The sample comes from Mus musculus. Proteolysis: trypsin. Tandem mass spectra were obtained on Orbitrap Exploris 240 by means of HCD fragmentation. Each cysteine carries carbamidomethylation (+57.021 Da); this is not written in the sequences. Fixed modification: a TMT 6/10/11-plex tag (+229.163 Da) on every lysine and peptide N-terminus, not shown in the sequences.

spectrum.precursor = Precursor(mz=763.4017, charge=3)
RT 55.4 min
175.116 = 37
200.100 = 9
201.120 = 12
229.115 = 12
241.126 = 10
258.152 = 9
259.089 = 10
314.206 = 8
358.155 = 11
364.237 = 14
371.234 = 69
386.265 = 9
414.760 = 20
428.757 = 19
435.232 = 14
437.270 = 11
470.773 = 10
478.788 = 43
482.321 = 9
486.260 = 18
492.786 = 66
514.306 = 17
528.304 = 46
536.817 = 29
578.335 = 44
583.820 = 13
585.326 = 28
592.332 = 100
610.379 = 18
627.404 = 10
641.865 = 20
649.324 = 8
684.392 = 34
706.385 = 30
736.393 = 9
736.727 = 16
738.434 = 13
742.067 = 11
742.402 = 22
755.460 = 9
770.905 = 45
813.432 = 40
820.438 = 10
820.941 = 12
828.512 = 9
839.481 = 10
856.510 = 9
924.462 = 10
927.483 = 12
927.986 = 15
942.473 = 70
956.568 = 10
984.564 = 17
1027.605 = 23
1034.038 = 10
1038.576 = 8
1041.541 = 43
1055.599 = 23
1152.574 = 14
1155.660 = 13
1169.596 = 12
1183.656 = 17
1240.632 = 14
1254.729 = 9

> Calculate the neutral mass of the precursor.
By the relation M = (m/z − 1.00728) × 3, M is 2287.183 Da.

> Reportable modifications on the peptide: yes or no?
Affirmative: oxidation on M16.

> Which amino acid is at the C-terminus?
Arginine, written R.

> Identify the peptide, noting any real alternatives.
1. RLQQTQAQVEEVVDIM(ox)R - 99%

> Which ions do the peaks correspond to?
  175.116 y1 +R
  435.232 y3 +IM(ox)
  649.324 y5 +VD
  386.265 b1 +R
  627.404 b3 +LQ
  314.206 b3++
  755.460 b4 +Q
  856.510 b5 +T
  428.757 b5++
  984.564 b6 +Q
  492.786 b6++
  1055.599 b7 +A
  528.304 b7++
  1183.656 b8 +Q
  592.332 b8++
  641.865 b9++ +V
  706.385 b10++ +E
  770.905 b11++ +E
  820.438 b12++ +V
  927.483 b14++ +VD
  258.152 y2-CH4SO
  371.234 y3-CH4SO
  486.260 y4-CH4SO
  585.326 y5-CH4SO
  684.392 y6-CH4SO
  813.432 y7-CH4SO
  942.473 y8-CH4SO
  1041.541 y9-CH4SO
  1169.596 y10-CH4SO
  1240.632 y11-CH4SO
  482.321 b2-NH3
  610.379 b3-NH3
  738.434 b4-NH3
  839.481 b5-NH3
  1038.576 b7-NH3
  583.820 b8-NH3++
  828.512 a5
  956.568 a6
  1027.605 a7
  1155.660 a8
  742.067 precursor-CH4SO+++
  200.100 internal-QA
  201.120 internal-VE-CO
  229.115 internal-VE
  259.089 internal-EE
  358.155 internal-VEE
  742.402 precursor-CH4SO+++ isotope
  820.941 b12++ isotope
  927.986 b14++ isotope

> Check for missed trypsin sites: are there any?
The missed-cleavage count is 1, with no cut after R1.

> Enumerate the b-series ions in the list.
b1, b3, b4, b5, b6, b7, b8, b9, b10, b11, b12 and b14.

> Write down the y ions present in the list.
y1, y3 and y5.